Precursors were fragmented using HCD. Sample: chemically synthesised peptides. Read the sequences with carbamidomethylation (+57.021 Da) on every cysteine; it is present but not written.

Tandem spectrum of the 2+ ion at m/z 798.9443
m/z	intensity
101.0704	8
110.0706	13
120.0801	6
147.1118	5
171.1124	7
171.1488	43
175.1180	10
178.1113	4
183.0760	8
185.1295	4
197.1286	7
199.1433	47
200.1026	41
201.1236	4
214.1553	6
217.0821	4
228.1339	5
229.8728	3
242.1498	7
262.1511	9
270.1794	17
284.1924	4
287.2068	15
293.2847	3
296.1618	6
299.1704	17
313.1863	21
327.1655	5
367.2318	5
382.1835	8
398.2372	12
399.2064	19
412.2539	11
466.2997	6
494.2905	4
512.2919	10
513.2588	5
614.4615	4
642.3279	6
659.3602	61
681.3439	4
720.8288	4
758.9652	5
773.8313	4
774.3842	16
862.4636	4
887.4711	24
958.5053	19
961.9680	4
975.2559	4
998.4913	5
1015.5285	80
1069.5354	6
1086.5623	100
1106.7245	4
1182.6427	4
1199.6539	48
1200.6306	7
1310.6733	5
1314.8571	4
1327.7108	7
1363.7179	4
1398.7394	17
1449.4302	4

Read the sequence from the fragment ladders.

The neutral mass is 1595.874 Da for the 2+ precursor at m/z 798.9443.

We read the y series from the C-terminus, starting from water plus a proton (19.018):
y1 175.1180: +156.1002 = R
y2 262.1511: +87.0331 = S
y3 399.2064: +137.0553 = H
y4 512.2919: +113.0855 = L/I
y5 659.3602: +147.0683 = F
y6 774.3842: +115.0240 = D
y7 887.4711: +113.0869 = L/I
y8 958.5053: +71.0342 = A
y9 1015.5285: +57.0232 = G
y10 1086.5623: +71.0338 = A
y11 1199.6539: +113.0916 = L/I
y12 1327.7108: +128.0569 = Q
y13 1398.7394: +71.0286 = A
Delta mass, final y ion to intact peptide (MH+): 198.14 = perhaps V + V

Starting from a proton (1.007), the b series reads from the N-terminus:
b2 199.1433: +198.1360 = perhaps V + V
b3 270.1794: +71.0361 = A
b4 398.2372: +128.0578 = Q

The steps fix <gap 198.1360>AQLAGALDFLHSR, where a mass stands for residues that they leave open. Any L could be I.

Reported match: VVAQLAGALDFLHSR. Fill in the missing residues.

198.1360 = VV (calculated 198.137)
The whole peptide comes to 1595.878 Da, against 1595.874 measured.

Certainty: 99%
Explained peaks:
101.0704 → Q immonium
110.0706 → H immonium
120.0801 → F immonium
171.1124 → int VA
171.1488 → a2
175.1180 → y1
185.1295 → int LA
199.1433 → b2
200.1026 → int AQ
214.1553 → int QL-CO
242.1498 → int QL
262.1511 → y2
270.1794 → b3
299.1704 → int VAQ
313.1863 → int AQL
382.1835 → y3-NH3
398.2372 → b4
399.2064 → y3
412.2539 → int VAQL
494.2905 → b5-NH3
512.2919 → y4
642.3279 → y5-NH3
659.3602 → y5
774.3842 → y6
887.4711 → y7
958.5053 → y8
998.4913 → y9-NH3
1015.5285 → y9
1069.5354 → y10-NH3
1086.5623 → y10
1199.6539 → y11
1310.6733 → y12-NH3
1327.7108 → y12
1398.7394 → y13